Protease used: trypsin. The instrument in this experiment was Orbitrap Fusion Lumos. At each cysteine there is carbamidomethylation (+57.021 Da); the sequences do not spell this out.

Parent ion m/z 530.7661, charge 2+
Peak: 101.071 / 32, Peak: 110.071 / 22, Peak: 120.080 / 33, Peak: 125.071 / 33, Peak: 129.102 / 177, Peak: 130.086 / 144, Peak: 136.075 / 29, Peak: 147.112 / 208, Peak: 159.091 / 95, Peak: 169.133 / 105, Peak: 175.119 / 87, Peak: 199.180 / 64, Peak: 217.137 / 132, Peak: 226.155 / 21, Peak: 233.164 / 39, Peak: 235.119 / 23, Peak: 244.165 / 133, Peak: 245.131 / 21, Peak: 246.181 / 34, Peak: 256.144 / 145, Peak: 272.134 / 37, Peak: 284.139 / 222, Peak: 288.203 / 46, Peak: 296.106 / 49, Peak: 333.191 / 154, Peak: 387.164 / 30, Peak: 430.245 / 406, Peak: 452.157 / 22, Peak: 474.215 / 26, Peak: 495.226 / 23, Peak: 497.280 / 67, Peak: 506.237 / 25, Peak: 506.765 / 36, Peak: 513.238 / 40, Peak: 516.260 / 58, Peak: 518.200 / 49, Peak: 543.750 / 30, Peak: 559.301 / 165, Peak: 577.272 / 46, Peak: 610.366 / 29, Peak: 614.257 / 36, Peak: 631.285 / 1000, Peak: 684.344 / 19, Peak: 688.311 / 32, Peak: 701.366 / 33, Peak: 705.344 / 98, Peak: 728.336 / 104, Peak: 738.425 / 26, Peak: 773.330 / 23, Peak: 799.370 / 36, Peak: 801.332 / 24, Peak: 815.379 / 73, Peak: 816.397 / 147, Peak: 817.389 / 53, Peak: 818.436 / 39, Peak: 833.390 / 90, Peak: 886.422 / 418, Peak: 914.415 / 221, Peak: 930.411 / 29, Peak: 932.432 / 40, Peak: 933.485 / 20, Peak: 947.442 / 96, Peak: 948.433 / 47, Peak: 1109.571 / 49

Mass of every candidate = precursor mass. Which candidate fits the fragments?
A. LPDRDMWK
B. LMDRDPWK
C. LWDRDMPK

B - LMDRDPWK. The matched b and y ions number 6 for A, 11 for B and 5 for C.

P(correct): 0.99
Peaks accounted for: y1 +K at 147.11, y2 +W at 333.19, y3 +P at 430.25, y5 +RD at 701.37, y6 +D at 816.40, y7 +M at 947.44, b2 +LM at 245.13, b4 +DR at 516.26, b5 +D at 631.29, b6 +P at 728.34, b7 +W at 914.42, y1-H2O at 129.10, y1-NH3 at 130.09, y5-NH3 at 684.34, y6-NH3 at 799.37, y7-NH3 at 930.41, b5-NH3 at 614.26, a2 at 217.14, a7 at 886.42, int. PW-CO at 256.14, int. DR at 272.13, int. PW at 284.14, int. DRD at 387.16, int. MDRD at 518.20, immonium W at 159.09